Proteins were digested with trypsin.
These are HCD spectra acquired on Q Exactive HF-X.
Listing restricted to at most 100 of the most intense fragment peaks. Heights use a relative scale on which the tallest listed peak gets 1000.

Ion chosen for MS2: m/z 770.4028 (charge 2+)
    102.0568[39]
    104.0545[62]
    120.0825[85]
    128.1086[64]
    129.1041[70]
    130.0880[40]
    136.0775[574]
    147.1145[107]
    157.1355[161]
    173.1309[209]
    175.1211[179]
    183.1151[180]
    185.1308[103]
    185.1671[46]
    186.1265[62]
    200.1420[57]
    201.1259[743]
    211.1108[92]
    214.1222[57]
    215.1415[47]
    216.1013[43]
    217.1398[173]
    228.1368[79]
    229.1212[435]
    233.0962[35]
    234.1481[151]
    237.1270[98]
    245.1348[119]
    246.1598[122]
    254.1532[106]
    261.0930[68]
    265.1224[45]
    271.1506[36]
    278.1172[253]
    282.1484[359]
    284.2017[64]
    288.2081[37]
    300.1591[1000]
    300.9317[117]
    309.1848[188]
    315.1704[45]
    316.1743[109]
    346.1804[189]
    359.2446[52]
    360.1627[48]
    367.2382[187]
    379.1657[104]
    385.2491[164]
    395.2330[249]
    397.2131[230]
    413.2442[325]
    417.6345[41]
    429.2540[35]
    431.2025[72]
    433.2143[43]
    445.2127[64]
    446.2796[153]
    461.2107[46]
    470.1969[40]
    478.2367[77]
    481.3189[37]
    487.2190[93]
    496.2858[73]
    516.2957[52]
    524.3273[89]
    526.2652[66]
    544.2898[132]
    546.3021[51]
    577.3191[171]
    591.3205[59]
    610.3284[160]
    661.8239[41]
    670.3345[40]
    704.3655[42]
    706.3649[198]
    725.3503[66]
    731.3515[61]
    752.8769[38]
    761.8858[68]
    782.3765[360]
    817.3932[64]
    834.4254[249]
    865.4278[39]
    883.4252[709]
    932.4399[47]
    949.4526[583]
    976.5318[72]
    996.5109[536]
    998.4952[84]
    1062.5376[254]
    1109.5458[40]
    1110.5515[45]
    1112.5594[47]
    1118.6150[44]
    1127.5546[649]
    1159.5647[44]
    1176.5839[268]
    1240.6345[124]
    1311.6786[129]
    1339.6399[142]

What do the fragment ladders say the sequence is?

The precursor m/z of 770.4028 at charge 2+ translates to a neutral mass of 1538.791 Da.

y-ion series, C-terminus onward, starting at 19.018 (water plus a proton):
y1 147.1145: +128.0967 = K
y2 234.1481: +87.0336 = S
y3 397.2131: +163.0650 = Y
y4 496.2858: +99.0727 = V
y5 610.3284: +114.0426 = N
y6 725.3503: +115.0219 = D
y7 782.3765: +57.0262 = G
y8 883.4252: +101.0487 = T
y9 996.5109: +113.0857 = L/I
y10 1127.5546: +131.0437 = M
y11 1240.6345: +113.0799 = L/I
y12 1311.6786: +71.0441 = A
Subtract the last y ion from the whole peptide (MH+): 228.12 = possibly D + L/I, or E + V

b series, read from the N-terminus, starting from a proton (1.007):
b2 229.1212: +228.1139 = possibly D + L/I, or E + V
b3 300.1591: +71.0379 = A
b4 413.2442: +113.0851 = L/I
b5 544.2898: +131.0456 = M

So far the sequence reads (228.1139 Da)ALMLTGDNVYSK, with masses in place of the unread parts. Mass does not tell L from I, so L stands for either.

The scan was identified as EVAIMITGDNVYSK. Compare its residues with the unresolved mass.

228.1139: EV, 228.111 by calculation
Whole peptide: calculated 1538.765 Da, measured 1538.791.

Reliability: secure, 99%
What each peak is:
a1: 102.0568
imm M: 104.0545
y1-H2O: 129.1041
y1-NH3: 130.0880
imm Y: 136.0775
y1: 147.1145
int. AI-CO: 157.1355
int. AI: 185.1308
int. NV-CO: 186.1265
a2: 201.1259
b2-H2O: 211.1108
int. NV: 214.1222
int. IT: 215.1415
int. IM-CO: 217.1398
b2: 229.1212
y2: 234.1481
int. IM: 245.1348
b3-H2O: 282.1484
int. VAI: 284.2017
b3: 300.1591
int. AIM: 316.1743
a4: 385.2491
b4-H2O: 395.2330
y3: 397.2131
b4: 413.2442
y8-H2O++: 433.2143
y4: 496.2858
b5: 544.2898
y5: 610.3284
y6: 725.3503
precursor-NH3++: 761.8858
y7: 782.3765
y8: 883.4252
y9: 996.5109
y10-H2O: 1109.5458
y10-H2O iso1: 1110.5515
y10: 1127.5546
y11: 1240.6345
y12: 1311.6786